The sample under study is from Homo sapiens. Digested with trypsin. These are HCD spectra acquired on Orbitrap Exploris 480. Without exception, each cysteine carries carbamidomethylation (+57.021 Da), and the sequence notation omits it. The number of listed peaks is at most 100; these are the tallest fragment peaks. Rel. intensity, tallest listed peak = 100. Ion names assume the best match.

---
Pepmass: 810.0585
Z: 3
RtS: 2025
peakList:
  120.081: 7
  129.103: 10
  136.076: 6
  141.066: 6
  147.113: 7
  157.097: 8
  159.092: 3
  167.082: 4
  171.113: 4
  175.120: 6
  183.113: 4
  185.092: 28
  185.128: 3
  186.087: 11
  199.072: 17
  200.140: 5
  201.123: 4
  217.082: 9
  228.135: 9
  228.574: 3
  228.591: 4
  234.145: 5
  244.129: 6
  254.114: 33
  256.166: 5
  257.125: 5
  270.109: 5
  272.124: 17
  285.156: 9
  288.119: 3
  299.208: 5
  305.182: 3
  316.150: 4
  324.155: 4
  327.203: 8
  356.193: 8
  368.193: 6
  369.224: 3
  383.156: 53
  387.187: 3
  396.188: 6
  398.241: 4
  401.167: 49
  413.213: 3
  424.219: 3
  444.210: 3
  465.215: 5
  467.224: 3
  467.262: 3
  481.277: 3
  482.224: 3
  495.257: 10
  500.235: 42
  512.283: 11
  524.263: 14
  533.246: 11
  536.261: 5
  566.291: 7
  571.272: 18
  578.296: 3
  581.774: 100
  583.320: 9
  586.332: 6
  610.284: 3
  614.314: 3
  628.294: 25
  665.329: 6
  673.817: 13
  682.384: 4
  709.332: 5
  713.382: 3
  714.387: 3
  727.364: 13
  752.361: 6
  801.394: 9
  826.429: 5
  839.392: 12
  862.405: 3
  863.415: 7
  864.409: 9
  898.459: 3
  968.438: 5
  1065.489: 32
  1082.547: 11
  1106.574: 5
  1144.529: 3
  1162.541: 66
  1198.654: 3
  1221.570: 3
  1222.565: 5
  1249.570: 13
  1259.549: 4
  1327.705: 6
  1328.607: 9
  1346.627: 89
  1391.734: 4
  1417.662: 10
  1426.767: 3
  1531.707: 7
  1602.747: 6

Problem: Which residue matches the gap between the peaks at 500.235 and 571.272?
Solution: They sit 71.037 apart, and that matches alanine (A) (residue mass 71.037).

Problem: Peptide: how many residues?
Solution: The peptide is 25 residues long.

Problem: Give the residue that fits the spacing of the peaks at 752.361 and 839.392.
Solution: Here the gap is 87.031, a match for serine (S) with its residue mass of 87.032.

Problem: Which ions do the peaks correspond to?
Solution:
147.113 y1
234.145 y2
305.182 y3
465.215 y4
578.296 y5
665.329 y6
752.361 y7
839.392 y8
968.438 y9
1065.489 y10
533.246 y10++
1162.541 y11
581.774 y11++
1249.570 y12
1346.627 y13
673.817 y13++
1417.662 y14
709.332 y14++
1531.707 y15
1602.747 y16
185.092 b2
272.124 b3
401.167 b4
500.235 b5
571.272 b6
628.294 b7
727.364 b8
826.429 b9
1082.547 b12
129.103 y1-H2O
1144.529 y11-H2O
1328.607 y13-H2O
167.082 b2-H2O
254.114 b3-H2O
383.156 b4-H2O
482.224 b5-H2O
610.284 b7-H2O
157.097 a2
244.129 a3
171.113 int(VA)
183.113 int(SL-H2O)
186.087 int(AN)
199.072 int(SE-H2O)
201.123 int(SL)
217.082 int(SE)
228.135 int(VAG)
256.166 int(GVV)
257.125 int(ANA)
270.109 int(ASE-H2O)
285.156 int(VAN)
288.119 int(ASE)
316.150 int(SEV)
324.155 int(PPE)
327.203 int(VAGV)
356.193 int(VANA)
387.187 int(ASEV)

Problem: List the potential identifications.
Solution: {"[Acetyl]-AASEVAGVVANAPSPPESSSLCASK": "99%"}

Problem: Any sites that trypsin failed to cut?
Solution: Missed sites: 0.

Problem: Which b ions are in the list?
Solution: b2, b3, b4, b5, b6, b7, b8, b9 and b12.

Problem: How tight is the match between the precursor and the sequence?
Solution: The mass error is -2.1 ppm, as the calculated m/z is 810.0602.

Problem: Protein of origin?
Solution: RING finger protein 214 (RNF214, Q8ND24), residues 2 to 26.